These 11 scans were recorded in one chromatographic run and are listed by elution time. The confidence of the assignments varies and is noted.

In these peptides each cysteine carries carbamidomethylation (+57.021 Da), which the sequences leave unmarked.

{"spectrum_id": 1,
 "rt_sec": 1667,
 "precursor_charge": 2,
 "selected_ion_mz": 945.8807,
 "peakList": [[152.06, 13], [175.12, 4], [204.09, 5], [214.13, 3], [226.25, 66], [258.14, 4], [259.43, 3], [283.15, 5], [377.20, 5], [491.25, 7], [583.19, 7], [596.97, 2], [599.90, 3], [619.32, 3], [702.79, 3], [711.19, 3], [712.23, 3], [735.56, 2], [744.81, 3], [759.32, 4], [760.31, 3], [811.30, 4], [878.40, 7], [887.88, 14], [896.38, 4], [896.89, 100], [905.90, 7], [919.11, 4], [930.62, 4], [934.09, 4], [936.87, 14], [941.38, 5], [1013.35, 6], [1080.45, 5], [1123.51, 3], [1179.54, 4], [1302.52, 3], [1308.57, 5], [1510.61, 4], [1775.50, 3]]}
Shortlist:
1) RGS[+79.9663]SDEVSDNCINTEK, 0.90
2) RGSS[+79.9663]DEVSDNCINTEK, 0.10
Same sequence; the site is what is uncertain.
Molecular formula: C69H116N23O35PS | Matched intensity: 53% | Precursor neutral mass: 1889.747 Da
Peak identities for the leading candidate: [(377.20, "y3+"), (491.25, "y4+"), (878.40, "y7+"), (1080.45, "y9+"), (1179.54, "y10+"), (1308.57, "y11+"), (214.13, "b2+"), (583.19, "b5+"), (712.23, "b6+"), (811.30, "b7+"), (1013.35, "b9+"), (258.14, "y2-H2O+"), (283.15, "b3-H3PO4+"), (1302.52, "b12-H3PO4+"), (759.32, "b14-H3PO4++"), (896.89, "parent-H3PO4++"), (936.87, "parent-H2O++")]

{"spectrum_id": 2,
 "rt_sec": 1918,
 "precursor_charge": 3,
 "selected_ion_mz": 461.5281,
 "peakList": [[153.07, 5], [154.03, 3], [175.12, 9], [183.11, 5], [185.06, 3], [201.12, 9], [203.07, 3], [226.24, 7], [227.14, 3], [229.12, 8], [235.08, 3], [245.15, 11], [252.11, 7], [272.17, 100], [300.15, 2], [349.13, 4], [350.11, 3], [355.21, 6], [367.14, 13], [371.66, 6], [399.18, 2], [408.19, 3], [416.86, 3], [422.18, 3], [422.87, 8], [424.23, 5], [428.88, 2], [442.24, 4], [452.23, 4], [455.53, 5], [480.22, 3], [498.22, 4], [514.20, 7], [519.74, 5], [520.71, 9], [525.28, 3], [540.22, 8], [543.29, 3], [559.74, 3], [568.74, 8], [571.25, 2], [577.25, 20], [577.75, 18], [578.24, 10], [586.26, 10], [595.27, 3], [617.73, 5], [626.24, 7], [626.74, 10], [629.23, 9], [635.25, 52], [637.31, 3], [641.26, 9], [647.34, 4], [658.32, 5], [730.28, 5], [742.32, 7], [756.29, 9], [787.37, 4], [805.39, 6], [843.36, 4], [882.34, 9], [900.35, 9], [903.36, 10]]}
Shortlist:
1) LDNHFDTST[+79.9663]PR, 0.90
2) LDNHFDTS[+79.9663]TPR, 0.05
Same sequence; the site is what is uncertain.
Molecular formula: C55H84N17O23P | Matched intensity: 63% | Precursor neutral mass: 1381.562 Da
Peak identities for the leading candidate: [(175.12, "y1+"), (272.17, "y2+"), (540.22, "y4+"), (641.26, "y5+"), (756.29, "y6+"), (903.36, "y7+"), (520.71, "y8++"), (635.25, "y10++"), (229.12, "b2+"), (480.22, "b4+"), (742.32, "b6+"), (371.66, "b6++"), (843.36, "b7+"), (422.18, "b7++"), (355.21, "y3-H3PO4+"), (442.24, "y4-H3PO4+"), (543.29, "y5-H3PO4+"), (658.32, "y6-H3PO4+"), (805.39, "y7-H3PO4+"), (586.26, "y10-H3PO4++"), (626.24, "y10-H2O++"), (626.74, "y10-NH3++"), (201.12, "a2+"), (452.23, "a4+"), (455.53, "parent-H2O+++"), (252.11, "internal-NH"), (367.14, "internal-DNH"), (399.18, "internal-NHF"), (514.20, "internal-DNHF")]

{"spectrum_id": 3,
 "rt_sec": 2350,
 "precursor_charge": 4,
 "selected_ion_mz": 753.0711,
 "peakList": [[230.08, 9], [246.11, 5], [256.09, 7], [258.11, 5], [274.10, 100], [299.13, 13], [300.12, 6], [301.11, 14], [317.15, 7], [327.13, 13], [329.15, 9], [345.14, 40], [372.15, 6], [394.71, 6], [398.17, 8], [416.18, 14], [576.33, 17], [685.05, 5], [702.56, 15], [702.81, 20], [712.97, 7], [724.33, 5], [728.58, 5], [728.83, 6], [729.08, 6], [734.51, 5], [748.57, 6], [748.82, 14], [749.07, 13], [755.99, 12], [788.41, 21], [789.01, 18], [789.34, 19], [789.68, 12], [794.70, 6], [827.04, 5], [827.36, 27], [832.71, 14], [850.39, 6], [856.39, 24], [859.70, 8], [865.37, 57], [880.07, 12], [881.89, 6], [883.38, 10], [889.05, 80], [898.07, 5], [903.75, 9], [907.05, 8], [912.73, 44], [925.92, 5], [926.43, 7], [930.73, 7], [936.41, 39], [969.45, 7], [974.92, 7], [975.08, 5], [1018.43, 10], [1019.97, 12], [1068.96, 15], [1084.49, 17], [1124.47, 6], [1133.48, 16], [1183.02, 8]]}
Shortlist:
1) SDAAANDVETSGEHNRPDTSS[+79.9663]PDWSKR, 0.75
2) SDAAANDVETSGEHNRPDTS[+79.9663]SPDWSKR, 0.15
3) SDAAANDVETSGEHNRPDT[+79.9663]SSPDWSKR, 0.05
Same sequence; the site is what is uncertain.
Precursor neutral mass: 3008.255 Da
Peak identities for the leading candidate: [(576.33, "y4+"), (788.41, "y6+"), (394.71, "y6++"), (881.89, "y14++"), (974.92, "y16++"), (1018.43, "y17++"), (1068.96, "y18++"), (712.97, "y18+++"), (1133.48, "y19++"), (755.99, "y19+++"), (1183.02, "y20++"), (789.01, "y20+++"), (827.36, "y21+++"), (865.37, "y22+++"), (889.05, "y23+++"), (912.73, "y24+++"), (936.41, "y25+++"), (702.56, "y25++++"), (274.10, "b3+"), (345.14, "b4+"), (416.18, "b5+"), (969.45, "y17-H3PO4++"), (1019.97, "y18-H3PO4++"), (1084.49, "y19-H3PO4++"), (1124.47, "y19-H2O++"), (256.09, "b3-H2O+"), (327.13, "b4-H2O+"), (398.17, "b5-H2O+"), (246.11, "a3+"), (317.15, "a4+"), (728.58, "parent-H3PO4++++"), (748.57, "parent-H2O++++"), (748.82, "parent-NH3++++"), (230.08, "internal-ND"), (258.11, "internal-DAA"), (301.11, "internal-AND"), (329.15, "internal-NDV"), (372.15, "internal-AAND"), (702.81, "y25++++ isotope"), (728.83, "parent-H3PO4++++ isotope"), (729.08, "parent-H3PO4++++ 2nd isotope"), (749.07, "parent-NH3++++ isotope")]

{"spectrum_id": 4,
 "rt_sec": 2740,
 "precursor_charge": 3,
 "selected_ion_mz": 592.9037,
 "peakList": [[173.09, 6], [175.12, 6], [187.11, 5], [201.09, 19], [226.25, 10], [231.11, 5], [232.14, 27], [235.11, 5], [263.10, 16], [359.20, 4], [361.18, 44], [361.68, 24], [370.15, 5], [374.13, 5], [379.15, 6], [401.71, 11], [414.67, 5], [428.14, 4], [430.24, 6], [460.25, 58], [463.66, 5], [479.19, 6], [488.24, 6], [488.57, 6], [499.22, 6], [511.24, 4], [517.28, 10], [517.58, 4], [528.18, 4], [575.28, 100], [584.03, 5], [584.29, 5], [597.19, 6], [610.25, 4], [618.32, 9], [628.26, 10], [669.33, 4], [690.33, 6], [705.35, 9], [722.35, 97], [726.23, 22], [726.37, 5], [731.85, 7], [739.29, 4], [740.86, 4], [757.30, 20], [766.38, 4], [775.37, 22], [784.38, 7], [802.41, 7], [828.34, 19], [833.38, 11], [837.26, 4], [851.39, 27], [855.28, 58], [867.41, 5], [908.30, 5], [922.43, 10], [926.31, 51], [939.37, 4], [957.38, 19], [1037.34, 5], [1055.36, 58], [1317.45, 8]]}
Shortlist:
1) KADS[+79.9663]DEEAEFDVEGR, 0.99
Molecular formula: C69H106N19O34P | Matched intensity: 80% | Precursor neutral mass: 1775.689 Da
Peak identities: [(175.12, "y1+"), (232.14, "y2+"), (361.18, "y3+"), (460.25, "y4+"), (575.28, "y5+"), (722.35, "y6+"), (361.68, "y6++"), (851.39, "y7+"), (922.43, "y8+"), (597.19, "b5+"), (726.23, "b6+"), (855.28, "b7+"), (428.14, "b7++"), (926.31, "b8+"), (463.66, "b8++"), (1055.36, "b9+"), (528.18, "b9++"), (1317.45, "b11+"), (833.38, "y7-H2O+"), (499.22, "b5-H3PO4+"), (628.26, "b6-H3PO4+"), (757.30, "b7-H3PO4+"), (837.26, "b7-H2O+"), (379.15, "b7-H3PO4++"), (828.34, "b8-H3PO4+"), (908.30, "b8-H2O+"), (414.67, "b8-H3PO4++"), (957.38, "b9-H3PO4+"), (1037.34, "b9-H2O+"), (479.19, "b9-H3PO4++"), (610.25, "b11-H3PO4++"), (173.09, "internal-EA-CO"), (201.09, "internal-EA"), (235.11, "internal-FD-CO"), (263.10, "internal-FD")]

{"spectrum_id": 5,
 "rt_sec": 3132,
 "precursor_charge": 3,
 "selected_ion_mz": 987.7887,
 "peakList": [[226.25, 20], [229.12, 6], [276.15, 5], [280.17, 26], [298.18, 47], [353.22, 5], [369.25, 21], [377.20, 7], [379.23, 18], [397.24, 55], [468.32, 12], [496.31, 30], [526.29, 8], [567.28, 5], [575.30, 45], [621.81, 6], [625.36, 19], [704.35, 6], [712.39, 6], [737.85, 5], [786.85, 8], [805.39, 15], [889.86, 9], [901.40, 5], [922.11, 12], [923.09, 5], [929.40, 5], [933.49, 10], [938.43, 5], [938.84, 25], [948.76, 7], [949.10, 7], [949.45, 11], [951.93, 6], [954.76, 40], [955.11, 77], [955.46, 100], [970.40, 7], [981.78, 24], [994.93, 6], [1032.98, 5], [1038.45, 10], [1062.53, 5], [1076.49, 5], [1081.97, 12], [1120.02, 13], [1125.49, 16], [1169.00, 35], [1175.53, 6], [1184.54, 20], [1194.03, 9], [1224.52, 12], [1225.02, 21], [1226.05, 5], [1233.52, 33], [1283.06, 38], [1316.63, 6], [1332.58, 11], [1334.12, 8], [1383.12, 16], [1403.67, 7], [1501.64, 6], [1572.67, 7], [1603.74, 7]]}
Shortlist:
1) VPTVVESSSSSTVEASNS[+79.9663]AEKTEPTTEK, 0.85
2) VPTVVESSSSSTVEAS[+79.9663]NSAEKTEPTTEK, 0.15
Same sequence; the site is what is uncertain.
Molecular formula: C118H198N31O55P | Matched intensity: 69% | Species: Arabidopsis thaliana | Precursor neutral mass: 2960.344 Da
Peak identities for the leading candidate: [(276.15, "y2+"), (377.20, "y3+"), (575.30, "y5+"), (704.35, "y6+"), (805.39, "y7+"), (933.49, "y8+"), (1062.53, "y9+"), (567.28, "y10++"), (1501.64, "y13+"), (1572.67, "y14+"), (786.85, "y14++"), (994.93, "y18++"), (1038.45, "y19++"), (1081.97, "y20++"), (1125.49, "y21++"), (1169.00, "y22++"), (1233.52, "y23++"), (1283.06, "y24++"), (1332.58, "y25++"), (1383.12, "y26++"), (954.76, "y27+++"), (298.18, "b3+"), (397.24, "b4+"), (496.31, "b5+"), (625.36, "b6+"), (712.39, "b7+"), (1194.03, "b23++"), (1316.63, "y12-H3PO4+"), (1403.67, "y13-H3PO4+"), (737.85, "y14-H3PO4++"), (1603.74, "y15-H3PO4+"), (1032.98, "y20-H3PO4++"), (1076.49, "y21-H3PO4++"), (1120.02, "y22-H3PO4++"), (1184.54, "y23-H3PO4++"), (1224.52, "y23-H2O++"), (1334.12, "y26-H3PO4++"), (280.17, "b3-H2O+"), (379.23, "b4-H2O+"), (369.25, "a4+"), (468.32, "a5+"), (981.78, "parent-H2O+++"), (229.12, "internal-VE"), (526.29, "internal-PTVVE"), (1225.02, "y23-H2O++ isotope")]

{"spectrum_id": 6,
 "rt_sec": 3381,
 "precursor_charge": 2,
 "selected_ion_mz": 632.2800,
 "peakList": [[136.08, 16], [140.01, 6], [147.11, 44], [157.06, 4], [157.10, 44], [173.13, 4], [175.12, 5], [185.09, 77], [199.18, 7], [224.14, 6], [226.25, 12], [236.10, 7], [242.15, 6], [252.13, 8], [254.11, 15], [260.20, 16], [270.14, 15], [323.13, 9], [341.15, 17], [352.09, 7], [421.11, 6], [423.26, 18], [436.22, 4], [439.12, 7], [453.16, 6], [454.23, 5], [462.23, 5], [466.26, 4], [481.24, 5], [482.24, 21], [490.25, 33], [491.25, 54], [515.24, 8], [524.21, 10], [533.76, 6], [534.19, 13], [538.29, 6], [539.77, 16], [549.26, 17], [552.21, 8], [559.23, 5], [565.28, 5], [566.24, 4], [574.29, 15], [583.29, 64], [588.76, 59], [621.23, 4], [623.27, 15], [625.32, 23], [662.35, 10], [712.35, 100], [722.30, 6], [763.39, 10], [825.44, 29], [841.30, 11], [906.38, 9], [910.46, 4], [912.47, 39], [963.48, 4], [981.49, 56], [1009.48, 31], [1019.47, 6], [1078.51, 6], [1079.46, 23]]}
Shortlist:
1) SPS[+79.9663]SLSSDYIK, 0.98
Molecular formula: C51H83N12O23P | Matched intensity: 74% | Precursor neutral mass: 1262.545 Da
Peak identities: [(147.11, "y1+"), (260.20, "y2+"), (423.26, "y3+"), (538.29, "y4+"), (625.32, "y5+"), (712.35, "y6+"), (825.44, "y7+"), (912.47, "y8+"), (1079.46, "y9+"), (588.76, "y10++"), (185.09, "b2+"), (352.09, "b3+"), (439.12, "b4+"), (552.21, "b5+"), (841.30, "b8+"), (981.49, "y9-H3PO4+"), (491.25, "y9-H3PO4++"), (539.77, "y10-H3PO4++"), (254.11, "b3-H3PO4+"), (341.15, "b4-H3PO4+"), (421.11, "b4-H2O+"), (454.23, "b5-H3PO4+"), (534.19, "b5-H2O+"), (621.23, "b6-H2O+"), (906.38, "b9-H3PO4+"), (1019.47, "b10-H3PO4+"), (157.10, "a2+"), (524.21, "a5+"), (583.29, "parent-H3PO4++"), (623.27, "parent-H2O++"), (453.16, "internal-SSDY"), (136.08, "imm Y")]

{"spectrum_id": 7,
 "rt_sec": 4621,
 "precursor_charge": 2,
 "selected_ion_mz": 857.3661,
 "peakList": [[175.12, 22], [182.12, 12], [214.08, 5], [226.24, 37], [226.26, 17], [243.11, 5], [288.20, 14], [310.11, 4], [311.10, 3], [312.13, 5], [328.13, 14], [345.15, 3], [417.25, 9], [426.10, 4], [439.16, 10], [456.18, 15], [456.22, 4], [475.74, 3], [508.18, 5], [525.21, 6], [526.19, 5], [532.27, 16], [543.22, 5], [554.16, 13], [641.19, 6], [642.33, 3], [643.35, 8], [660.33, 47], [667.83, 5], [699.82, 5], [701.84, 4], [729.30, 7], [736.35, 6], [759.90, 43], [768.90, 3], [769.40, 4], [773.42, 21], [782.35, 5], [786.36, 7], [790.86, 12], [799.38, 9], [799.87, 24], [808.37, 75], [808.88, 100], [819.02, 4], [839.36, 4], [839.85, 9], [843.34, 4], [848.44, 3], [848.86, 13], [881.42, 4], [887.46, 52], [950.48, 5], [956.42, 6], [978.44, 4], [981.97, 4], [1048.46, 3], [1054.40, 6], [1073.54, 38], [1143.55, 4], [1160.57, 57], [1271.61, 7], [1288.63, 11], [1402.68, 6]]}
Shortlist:
1) SGS[+79.9663]NQSWNIQDEIR, 0.85
2) S[+79.9663]GSNQSWNIQDEIR, 0.15
Same sequence; the site is what is uncertain.
Molecular formula: C67H105N22O29P | Matched intensity: 66% | Precursor neutral mass: 1712.718 Da
Peak identities for the leading candidate: [(175.12, "y1+"), (288.20, "y2+"), (417.25, "y3+"), (532.27, "y4+"), (660.33, "y5+"), (773.42, "y6+"), (887.46, "y7+"), (1073.54, "y8+"), (1160.57, "y9+"), (1288.63, "y10+"), (1402.68, "y11+"), (701.84, "y11++"), (426.10, "b4+"), (554.16, "b5+"), (641.19, "b6+"), (1054.40, "b9+"), (642.33, "y5-H2O+"), (1271.61, "y10-NH3+"), (736.35, "y12-H3PO4++"), (214.08, "b3-H3PO4+"), (328.13, "b4-H3PO4+"), (456.18, "b5-H3PO4+"), (543.22, "b6-H3PO4+"), (729.30, "b7-H3PO4+"), (843.34, "b8-H3PO4+"), (956.42, "b9-H3PO4+"), (808.37, "parent-H3PO4++"), (243.11, "internal-NQ"), (808.88, "parent-H3PO4++ isotope")]

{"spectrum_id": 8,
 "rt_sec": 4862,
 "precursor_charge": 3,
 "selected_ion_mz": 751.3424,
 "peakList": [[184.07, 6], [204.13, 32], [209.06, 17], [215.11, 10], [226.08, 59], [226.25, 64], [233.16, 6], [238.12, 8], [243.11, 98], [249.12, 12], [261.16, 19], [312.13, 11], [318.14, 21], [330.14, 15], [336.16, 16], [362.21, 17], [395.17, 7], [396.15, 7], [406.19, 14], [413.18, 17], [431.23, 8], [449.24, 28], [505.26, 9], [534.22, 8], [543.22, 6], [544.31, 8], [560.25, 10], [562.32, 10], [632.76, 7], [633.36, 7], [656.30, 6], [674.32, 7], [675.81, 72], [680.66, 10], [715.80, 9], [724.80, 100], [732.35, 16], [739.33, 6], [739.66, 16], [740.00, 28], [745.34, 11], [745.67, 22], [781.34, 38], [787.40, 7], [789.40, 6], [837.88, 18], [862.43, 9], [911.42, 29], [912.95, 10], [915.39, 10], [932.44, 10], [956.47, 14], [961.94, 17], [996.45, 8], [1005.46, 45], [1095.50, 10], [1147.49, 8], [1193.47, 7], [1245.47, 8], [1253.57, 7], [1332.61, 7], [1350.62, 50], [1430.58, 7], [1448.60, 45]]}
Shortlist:
1) NQSTFLLPSAYDS[+79.9663]DKVSDGK, 0.99
Molecular formula: C94H147N24O38P | Matched intensity: 81% | Precursor neutral mass: 2251.005 Da
Peak identities: [(204.13, "y2+"), (406.19, "y4+"), (505.26, "y5+"), (633.36, "y6+"), (915.39, "y8+"), (1193.47, "y10+"), (632.76, "y11++"), (1448.60, "y13+"), (724.80, "y13++"), (781.34, "y14++"), (837.88, "y15++"), (911.42, "y16++"), (961.94, "y17++"), (1005.46, "y18++"), (243.11, "b2+"), (330.14, "b3+"), (932.44, "y9-H3PO4+"), (1095.50, "y10-H3PO4+"), (1253.57, "y12-H3PO4+"), (1350.62, "y13-H3PO4+"), (1430.58, "y13-H2O+"), (675.81, "y13-H3PO4++"), (715.80, "y13-H2O++"), (732.35, "y14-H3PO4++"), (862.43, "y16-H3PO4++"), (912.95, "y17-H3PO4++"), (956.47, "y18-H3PO4++"), (996.45, "y18-H2O++"), (226.08, "b2-NH3+"), (312.13, "b3-H2O+"), (413.18, "b4-H2O+"), (560.25, "b5-H2O+"), (674.32, "b6-NH3+"), (787.40, "b7-NH3+"), (215.11, "a2+"), (745.34, "parent-H2O+++"), (745.67, "parent-NH3+++"), (233.16, "internal-FL-CO"), (249.12, "internal-TF"), (261.16, "internal-FL"), (318.14, "internal-STF-H2O"), (336.16, "internal-STF"), (362.21, "internal-TFL"), (449.24, "internal-STFL"), (534.22, "internal-PSAYD")]

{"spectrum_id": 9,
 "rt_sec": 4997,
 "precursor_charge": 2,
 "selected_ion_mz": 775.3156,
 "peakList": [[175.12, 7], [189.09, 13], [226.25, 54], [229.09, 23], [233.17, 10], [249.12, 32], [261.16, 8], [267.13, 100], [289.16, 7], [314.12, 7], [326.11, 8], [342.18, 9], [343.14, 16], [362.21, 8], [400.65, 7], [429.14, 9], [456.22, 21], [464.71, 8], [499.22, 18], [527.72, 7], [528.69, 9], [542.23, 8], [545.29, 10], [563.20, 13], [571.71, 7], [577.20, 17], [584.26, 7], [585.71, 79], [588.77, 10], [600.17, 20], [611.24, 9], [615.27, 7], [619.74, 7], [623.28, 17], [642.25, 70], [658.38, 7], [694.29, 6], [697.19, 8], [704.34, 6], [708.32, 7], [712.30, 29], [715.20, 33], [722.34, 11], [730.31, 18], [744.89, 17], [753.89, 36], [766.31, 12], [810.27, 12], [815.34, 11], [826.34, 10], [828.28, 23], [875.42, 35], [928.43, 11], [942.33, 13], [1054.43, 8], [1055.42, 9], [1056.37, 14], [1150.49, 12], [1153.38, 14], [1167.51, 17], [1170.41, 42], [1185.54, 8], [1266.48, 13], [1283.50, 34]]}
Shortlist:
1) TSS[+79.9663]PM[+15.9949]DINNNLFT, 0.90
Molecular formula: C61H97N16O27PS | Matched intensity: 41% | Precursor neutral mass: 1548.617 Da
Peak identities: [(267.13, "y2+"), (722.34, "y6+"), (189.09, "b2+"), (600.17, "b5+"), (715.20, "b6+"), (828.28, "b7+"), (942.33, "b8+"), (1056.37, "b9+"), (1170.41, "b10+"), (1283.50, "b11+"), (249.12, "y2-H2O+"), (362.21, "y3-H2O+"), (704.34, "y6-H2O+"), (697.19, "b6-H2O+"), (730.31, "b7-H3PO4+"), (810.27, "b7-H2O+"), (1153.38, "b10-NH3+"), (1266.48, "b11-NH3+"), (766.31, "parent-H2O++"), (342.18, "internal-INN"), (343.14, "internal-NNN"), (456.22, "internal-INNN")]

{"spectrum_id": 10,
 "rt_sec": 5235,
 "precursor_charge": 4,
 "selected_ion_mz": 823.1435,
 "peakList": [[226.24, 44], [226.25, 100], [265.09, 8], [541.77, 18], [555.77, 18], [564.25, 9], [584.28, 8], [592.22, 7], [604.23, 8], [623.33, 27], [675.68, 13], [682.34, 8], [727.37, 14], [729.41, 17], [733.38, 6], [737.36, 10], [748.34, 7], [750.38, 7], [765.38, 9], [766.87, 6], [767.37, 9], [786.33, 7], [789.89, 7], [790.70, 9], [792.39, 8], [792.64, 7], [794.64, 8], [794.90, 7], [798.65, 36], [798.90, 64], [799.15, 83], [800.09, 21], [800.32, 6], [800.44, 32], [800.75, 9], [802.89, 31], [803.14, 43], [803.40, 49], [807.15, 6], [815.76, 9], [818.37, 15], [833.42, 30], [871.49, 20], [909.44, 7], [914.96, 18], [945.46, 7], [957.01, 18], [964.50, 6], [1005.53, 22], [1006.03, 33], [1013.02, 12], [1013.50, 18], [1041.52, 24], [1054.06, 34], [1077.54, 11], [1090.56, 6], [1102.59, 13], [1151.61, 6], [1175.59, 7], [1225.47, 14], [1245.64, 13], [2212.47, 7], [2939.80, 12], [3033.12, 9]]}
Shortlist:
1) RGM[+15.9949]VSSGGPVS[+79.9663]PGPVYPGGRPGAGGLMPGMPGTR, 0.60
2) none of these, 0.40
Precursor neutral mass: 3288.545 Da
Peak identities: [(833.42, "y18++"), (914.96, "y19++"), (1013.02, "y21++"), (675.68, "y21+++"), (748.34, "b8+"), (555.77, "b12-H3PO4++"), (584.28, "b13-H3PO4++"), (682.34, "b15-H3PO4++"), (798.65, "parent-H3PO4++++"), (807.15, "parent-CH4SO++++"), (798.90, "parent-H3PO4++++ isotope"), (799.15, "parent-H3PO4++++ 2nd isotope")]

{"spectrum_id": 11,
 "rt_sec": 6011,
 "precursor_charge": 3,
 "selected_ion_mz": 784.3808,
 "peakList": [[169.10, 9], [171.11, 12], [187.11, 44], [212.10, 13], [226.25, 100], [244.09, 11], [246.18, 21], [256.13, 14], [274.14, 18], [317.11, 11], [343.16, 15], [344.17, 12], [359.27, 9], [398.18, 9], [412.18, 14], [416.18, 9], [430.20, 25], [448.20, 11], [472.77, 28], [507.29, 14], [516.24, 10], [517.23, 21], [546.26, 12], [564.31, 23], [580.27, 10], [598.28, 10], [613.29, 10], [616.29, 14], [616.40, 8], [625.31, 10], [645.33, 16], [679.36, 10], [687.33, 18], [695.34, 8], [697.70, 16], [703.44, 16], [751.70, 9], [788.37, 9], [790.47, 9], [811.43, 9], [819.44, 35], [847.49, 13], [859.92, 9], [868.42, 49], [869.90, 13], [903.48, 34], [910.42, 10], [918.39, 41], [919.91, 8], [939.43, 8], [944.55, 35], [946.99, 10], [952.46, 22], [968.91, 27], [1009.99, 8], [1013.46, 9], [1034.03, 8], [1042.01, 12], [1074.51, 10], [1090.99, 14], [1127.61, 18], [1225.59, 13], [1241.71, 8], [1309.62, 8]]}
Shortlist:
1) SVSSSPAPNWLNS[+79.9663]PGSSSGLIVK, 0.99
Molecular formula: C99H160N27O37P | Matched intensity: 59% | Precursor neutral mass: 2350.121 Da
Peak identities: [(246.18, "y2+"), (359.27, "y3+"), (616.40, "y6+"), (703.44, "y7+"), (790.47, "y8+"), (847.49, "y9+"), (944.55, "y10+"), (472.77, "y10++"), (1225.59, "y12+"), (613.29, "y12++"), (868.42, "y16++"), (952.46, "y18++"), (187.11, "b2+"), (274.14, "b3+"), (448.20, "b5+"), (616.29, "b7+"), (1013.46, "b10+"), (507.29, "y11-H3PO4++"), (1127.61, "y12-H3PO4+"), (564.31, "y12-H3PO4++"), (819.44, "y16-H3PO4++"), (903.48, "y18-H3PO4++"), (946.99, "y19-H3PO4++"), (1034.03, "y21-H3PO4++"), (1074.51, "y21-NH3++"), (169.10, "b2-H2O+"), (256.13, "b3-H2O+"), (343.16, "b4-H2O+"), (430.20, "b5-H2O+"), (598.28, "b7-H2O+"), (695.34, "b8-H2O+"), (1309.62, "b13-H3PO4+"), (171.11, "internal-GL"), (212.10, "internal-PN"), (398.18, "internal-PNW"), (416.18, "internal-PGSSS"), (625.31, "internal-PNWLN"), (679.36, "internal-PAPNWL")]

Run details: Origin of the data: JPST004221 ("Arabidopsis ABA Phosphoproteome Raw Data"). Sample from Arabidopsis thaliana. Experimental condition: strain: Col-0; genotype: wild type; material: root; treatment: abscisic acid (ABA); dose: 50 µM; time: 0 min; extract: phosphopeptide enrichment (HAMMOC). Enzymatic digestion was performed using trypsin. Setup: Q Exactive, HCD.